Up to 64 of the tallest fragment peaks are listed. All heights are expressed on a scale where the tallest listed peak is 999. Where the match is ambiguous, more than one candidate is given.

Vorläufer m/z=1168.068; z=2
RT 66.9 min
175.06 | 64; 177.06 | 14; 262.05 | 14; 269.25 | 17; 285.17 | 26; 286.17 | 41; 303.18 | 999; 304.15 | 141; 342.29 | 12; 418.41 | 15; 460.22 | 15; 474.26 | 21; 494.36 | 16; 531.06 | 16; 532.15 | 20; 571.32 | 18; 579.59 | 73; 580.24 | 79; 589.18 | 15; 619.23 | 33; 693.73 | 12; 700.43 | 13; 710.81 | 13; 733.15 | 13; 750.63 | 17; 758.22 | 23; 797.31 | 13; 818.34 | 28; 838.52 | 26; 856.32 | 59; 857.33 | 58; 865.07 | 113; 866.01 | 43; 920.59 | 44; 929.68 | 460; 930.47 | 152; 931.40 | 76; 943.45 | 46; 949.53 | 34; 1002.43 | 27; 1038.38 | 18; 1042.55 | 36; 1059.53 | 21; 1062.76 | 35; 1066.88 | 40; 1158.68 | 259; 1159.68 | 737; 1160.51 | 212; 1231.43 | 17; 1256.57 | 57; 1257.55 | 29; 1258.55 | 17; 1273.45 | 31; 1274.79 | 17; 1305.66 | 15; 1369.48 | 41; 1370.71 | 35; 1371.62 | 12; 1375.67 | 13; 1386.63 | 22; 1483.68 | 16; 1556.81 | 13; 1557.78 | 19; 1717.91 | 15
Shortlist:
1. GFGTDEQTIIDVVANRSNDQR	99%
Modifications: none
Elemental formula: C96H155N31O37
Calculated monoisotopic mass: 2334.1200 Da
Matched intensity: 51%
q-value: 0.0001
Protein: Annexin (anxa7.L, Q6DCF9)
Observed mass: 2334.121 Da
Stretches of unproven order: G1-D5, Q7-I9, V13-R16, N18-D19
Fragment matches: 175.06 y1, 303.18 y2, 532.15 y4, 619.23 y5, 1059.53 y9, 1158.68 y10, 1386.63 y12, 865.07 y15++, 929.68 y16++, 949.53 b9, 1062.76 b10, 285.17 y2-H2O, 286.17 y2-NH3, 943.45 y8-NH3, 1042.55 y9-NH3, 1256.57 y11-NH3, 920.59 y16-H2O++, 818.34 b8-H2O, 1257.55 y11-NH3 M+1

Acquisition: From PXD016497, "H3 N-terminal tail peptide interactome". The sample derives from Xenopus laevis. Sample details: material: egg extract; extract: biotinylated H3.3 N-terminal tail peptide pull-down, streptavidin beads. The proteins had been digested by trypsin. Instrument: Orbitrap Fusion; fragmentation: HCD. Fragment tolerance: 0.5 m/z.